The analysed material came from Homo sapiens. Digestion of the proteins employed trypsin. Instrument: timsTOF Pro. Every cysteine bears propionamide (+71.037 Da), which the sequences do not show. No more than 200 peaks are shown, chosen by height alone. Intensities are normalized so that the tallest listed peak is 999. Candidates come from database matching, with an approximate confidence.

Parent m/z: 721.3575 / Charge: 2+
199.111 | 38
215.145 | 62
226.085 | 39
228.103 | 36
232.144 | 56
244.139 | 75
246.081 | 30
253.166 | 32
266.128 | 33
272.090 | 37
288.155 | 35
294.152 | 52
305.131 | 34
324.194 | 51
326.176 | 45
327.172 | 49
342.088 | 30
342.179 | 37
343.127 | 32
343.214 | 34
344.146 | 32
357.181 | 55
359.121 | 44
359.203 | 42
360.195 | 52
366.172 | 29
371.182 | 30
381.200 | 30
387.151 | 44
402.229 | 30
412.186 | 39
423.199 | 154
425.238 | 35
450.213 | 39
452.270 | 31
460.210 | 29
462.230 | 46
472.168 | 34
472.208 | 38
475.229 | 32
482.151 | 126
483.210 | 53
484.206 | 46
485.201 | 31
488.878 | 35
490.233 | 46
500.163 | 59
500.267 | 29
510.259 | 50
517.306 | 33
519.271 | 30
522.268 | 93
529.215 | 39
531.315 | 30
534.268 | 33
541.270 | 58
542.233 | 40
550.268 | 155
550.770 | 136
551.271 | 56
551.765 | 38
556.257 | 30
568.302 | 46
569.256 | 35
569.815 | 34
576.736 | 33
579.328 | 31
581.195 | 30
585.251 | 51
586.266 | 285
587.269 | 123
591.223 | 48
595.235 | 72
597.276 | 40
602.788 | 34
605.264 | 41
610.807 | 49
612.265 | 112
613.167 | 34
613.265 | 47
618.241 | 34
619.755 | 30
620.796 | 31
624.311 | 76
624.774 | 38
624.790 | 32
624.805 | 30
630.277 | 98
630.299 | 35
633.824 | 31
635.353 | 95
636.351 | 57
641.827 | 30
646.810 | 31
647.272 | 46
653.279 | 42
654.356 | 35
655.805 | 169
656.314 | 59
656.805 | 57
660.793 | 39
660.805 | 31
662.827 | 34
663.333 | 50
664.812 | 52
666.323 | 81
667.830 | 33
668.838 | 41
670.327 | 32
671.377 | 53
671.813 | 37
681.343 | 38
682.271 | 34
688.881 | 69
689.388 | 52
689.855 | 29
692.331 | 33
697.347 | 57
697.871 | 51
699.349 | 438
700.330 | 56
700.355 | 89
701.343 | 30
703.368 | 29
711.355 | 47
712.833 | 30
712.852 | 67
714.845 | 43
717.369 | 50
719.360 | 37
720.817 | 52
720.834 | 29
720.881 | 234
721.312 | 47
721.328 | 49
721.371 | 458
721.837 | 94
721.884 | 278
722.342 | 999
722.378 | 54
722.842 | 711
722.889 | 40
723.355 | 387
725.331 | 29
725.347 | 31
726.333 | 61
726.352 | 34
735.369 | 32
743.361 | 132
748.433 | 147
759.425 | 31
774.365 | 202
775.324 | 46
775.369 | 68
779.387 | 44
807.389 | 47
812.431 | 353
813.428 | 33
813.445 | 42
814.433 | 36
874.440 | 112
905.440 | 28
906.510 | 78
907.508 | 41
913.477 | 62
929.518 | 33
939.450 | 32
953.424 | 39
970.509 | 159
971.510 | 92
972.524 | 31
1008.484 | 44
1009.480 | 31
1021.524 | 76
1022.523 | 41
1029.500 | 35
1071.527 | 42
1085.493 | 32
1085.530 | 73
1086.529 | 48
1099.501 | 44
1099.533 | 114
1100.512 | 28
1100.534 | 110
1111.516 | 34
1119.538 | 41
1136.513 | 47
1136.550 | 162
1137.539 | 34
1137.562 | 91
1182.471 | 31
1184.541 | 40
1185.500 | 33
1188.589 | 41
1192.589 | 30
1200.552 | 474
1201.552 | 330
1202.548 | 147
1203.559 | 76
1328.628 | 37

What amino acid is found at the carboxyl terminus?
That is arginine (R).

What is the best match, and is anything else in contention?
IQDDGTLLYTM(ox)R
ID confidence: 99%

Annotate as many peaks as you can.
423.199 -> y3; 586.266 -> y4; 699.349 -> y5; 812.431 -> y6; 913.477 -> y7; 970.509 -> y8; 1085.530 -> y9; 1200.552 -> y10; 1328.628 -> y11; 664.812 -> y11^2; 357.181 -> b3; 472.208 -> b4; 529.215 -> b5; 630.277 -> b6; 743.361 -> b7; 305.131 -> y2-17; 359.203 -> y3-64; 522.268 -> y4-64; 635.353 -> y5-64; 681.343 -> y5-18; 748.433 -> y6-64; 906.510 -> y8-64; 534.268 -> y9-18^2; 655.805 -> y11-18^2; 612.265 -> b6-18; 725.347 -> b7-18; 726.333 -> b7-17; 712.852 -> parent-17^2; 359.121 -> int QDD; 587.269 -> y4 isotope; 613.265 -> b6-18 isotope; 636.351 -> y5-64 isotope; 700.355 -> y5 isotope; 813.428 -> y6 isotope; 907.508 -> y8-64 isotope; 971.510 -> y8 isotope; 1086.529 -> y9 isotope; 1201.552 -> y10 isotope; 1202.548 -> y10 2nd isotope; 1203.559 -> y10 3rd isotope

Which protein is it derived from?
Gamma-aminobutyric acid receptor subunit alpha-2 (GABRA2, P47869), residues 148 to 159.

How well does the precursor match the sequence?
Theoretical m/z 721.3532; mass error +5.9 ppm.